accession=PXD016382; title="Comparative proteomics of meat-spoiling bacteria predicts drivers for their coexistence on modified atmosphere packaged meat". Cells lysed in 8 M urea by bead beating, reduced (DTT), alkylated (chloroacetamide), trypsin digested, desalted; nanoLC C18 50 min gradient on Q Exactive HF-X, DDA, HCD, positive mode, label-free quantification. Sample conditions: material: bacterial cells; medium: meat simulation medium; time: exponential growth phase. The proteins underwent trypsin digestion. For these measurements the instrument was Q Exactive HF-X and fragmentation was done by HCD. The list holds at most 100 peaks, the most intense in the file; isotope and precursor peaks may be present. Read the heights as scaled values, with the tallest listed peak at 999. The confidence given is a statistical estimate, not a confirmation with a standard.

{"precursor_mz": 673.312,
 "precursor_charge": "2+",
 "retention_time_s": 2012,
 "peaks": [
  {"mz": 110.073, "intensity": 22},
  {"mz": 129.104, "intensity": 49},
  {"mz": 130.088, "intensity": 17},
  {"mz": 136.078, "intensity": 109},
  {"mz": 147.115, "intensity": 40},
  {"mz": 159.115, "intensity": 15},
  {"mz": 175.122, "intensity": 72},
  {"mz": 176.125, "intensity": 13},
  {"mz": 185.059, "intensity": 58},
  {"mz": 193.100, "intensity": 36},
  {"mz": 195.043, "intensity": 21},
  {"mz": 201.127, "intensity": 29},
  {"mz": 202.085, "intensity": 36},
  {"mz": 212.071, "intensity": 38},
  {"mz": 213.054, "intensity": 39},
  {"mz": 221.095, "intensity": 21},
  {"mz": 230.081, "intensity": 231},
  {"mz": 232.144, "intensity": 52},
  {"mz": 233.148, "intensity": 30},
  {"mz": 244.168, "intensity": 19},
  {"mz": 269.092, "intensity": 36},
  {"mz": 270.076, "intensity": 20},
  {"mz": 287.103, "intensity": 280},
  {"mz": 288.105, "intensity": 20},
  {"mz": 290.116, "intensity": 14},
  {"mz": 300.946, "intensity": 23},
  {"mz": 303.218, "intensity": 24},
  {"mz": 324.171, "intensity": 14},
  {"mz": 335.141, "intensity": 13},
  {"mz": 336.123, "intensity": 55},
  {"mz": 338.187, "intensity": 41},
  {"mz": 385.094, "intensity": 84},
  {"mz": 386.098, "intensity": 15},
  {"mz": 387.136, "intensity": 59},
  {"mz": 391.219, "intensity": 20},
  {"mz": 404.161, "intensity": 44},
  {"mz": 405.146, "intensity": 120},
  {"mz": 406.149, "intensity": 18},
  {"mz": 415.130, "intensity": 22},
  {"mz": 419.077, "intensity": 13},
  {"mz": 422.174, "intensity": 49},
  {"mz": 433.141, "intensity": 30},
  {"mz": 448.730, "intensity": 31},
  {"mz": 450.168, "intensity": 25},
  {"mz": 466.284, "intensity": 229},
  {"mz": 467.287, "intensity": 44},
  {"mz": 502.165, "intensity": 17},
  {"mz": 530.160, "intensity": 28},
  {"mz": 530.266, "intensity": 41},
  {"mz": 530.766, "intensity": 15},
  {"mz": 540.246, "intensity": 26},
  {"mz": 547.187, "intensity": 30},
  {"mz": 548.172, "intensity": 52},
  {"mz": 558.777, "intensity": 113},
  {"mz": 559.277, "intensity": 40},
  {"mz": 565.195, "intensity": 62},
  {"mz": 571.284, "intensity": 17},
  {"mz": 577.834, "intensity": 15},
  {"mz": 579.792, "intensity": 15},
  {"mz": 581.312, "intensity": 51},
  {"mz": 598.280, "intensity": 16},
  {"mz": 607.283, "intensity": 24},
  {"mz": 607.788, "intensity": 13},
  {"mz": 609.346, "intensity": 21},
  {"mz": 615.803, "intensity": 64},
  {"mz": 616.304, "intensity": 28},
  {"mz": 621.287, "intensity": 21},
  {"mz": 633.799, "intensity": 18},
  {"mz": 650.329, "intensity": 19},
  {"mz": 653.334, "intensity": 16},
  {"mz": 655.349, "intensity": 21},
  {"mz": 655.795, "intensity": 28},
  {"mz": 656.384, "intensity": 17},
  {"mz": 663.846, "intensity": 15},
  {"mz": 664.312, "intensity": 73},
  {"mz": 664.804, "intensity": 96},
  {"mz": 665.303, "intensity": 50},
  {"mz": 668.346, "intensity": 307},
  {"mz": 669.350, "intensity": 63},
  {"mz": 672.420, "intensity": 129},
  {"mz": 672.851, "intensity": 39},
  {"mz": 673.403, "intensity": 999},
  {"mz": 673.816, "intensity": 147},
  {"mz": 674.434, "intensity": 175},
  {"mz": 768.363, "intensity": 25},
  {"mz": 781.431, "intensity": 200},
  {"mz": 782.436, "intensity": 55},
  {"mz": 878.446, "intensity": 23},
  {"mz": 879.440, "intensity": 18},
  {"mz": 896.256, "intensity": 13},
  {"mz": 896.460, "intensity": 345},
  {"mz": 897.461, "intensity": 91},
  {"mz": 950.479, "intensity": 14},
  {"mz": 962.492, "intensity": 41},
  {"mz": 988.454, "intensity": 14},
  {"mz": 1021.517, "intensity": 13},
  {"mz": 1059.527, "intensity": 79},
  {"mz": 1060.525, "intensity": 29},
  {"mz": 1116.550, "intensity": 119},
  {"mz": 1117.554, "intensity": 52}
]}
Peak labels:
129.104 y(1)-H2O
130.088 y(1)-NH3
136.078 imm. Y
147.115 y(1)
193.100 GY-CO internal
201.127 IS internal
202.085 a(2)
212.071 b(2)-H2O
213.054 b(2)-NH3
221.095 GY internal
230.081 b(2)
269.092 b(3)-H2O
270.076 b(3)-NH3
287.103 b(3)
288.105 b(3) 13C
303.218 y(2)
335.141 NGY internal
336.123 GYD internal
391.219 y(6)++
422.174 a(4)
433.141 b(4)-NH3
448.730 y(7)++
450.168 b(4)
466.284 y(3)
467.287 y(3) 13C
530.266 y(8)++
530.766 y(8)++ 13C
547.187 b(5)-H2O
548.172 b(5)-NH3
558.777 y(9)++
559.277 y(9)++ 13C
565.195 b(5)
581.312 y(4)
607.283 y(10)-NH3++
607.788 y(10)-NH3++ 13C
615.803 y(10)++
616.304 y(10)++ 13C
650.329 y(5)-H2O
664.312 prec-H2O++
664.804 prec-NH3++
665.303 prec-NH3++ 13C
668.346 y(5)
669.350 y(5) 13C
781.431 y(6)
782.436 y(6) 13C
878.446 y(7)-H2O
896.460 y(7)
897.461 y(7) 13C
1059.527 y(8)
1060.525 y(8) 13C
1116.550 y(9)
1117.554 y(9) 13C
Sequence: DNGYDISDYRK (prob. 99%)
Molecular formula: C57H84N16O22 | Monoisotopic mass: 1344.5946 Da | Intensity explained: 58% | Order taken from the database: none